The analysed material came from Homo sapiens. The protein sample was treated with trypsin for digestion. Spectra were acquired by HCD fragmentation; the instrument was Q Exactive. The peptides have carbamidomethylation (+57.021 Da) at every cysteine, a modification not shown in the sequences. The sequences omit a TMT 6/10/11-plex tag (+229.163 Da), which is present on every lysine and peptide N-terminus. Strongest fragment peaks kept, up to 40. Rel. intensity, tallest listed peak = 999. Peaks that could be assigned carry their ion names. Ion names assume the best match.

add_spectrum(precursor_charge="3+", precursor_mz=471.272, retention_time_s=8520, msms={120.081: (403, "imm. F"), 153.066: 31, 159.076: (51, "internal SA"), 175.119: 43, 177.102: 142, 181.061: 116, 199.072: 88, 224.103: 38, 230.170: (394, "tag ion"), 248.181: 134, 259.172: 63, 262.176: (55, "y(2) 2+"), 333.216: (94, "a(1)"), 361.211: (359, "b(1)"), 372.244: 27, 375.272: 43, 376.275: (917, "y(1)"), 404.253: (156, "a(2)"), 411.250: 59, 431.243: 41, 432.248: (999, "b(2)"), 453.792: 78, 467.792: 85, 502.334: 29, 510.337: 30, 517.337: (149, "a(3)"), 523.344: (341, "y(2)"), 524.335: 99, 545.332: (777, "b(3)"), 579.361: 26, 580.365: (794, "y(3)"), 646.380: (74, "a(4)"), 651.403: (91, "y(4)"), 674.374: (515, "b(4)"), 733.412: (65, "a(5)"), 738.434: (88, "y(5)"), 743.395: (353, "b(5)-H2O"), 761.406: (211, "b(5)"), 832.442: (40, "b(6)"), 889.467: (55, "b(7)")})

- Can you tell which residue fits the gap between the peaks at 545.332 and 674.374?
  For a gap of 129.042, the match is glutamate (E), with residue mass 129.043.

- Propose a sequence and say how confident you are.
  MAIESAGFK
Conf.: 99%

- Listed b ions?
  b1, b2, b3, b4, b5, b6 and b7.

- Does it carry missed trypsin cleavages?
  No missed sites.

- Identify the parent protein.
  Calpain-1 catalytic subunit (CAPN1, P07384), residues 642 to 650.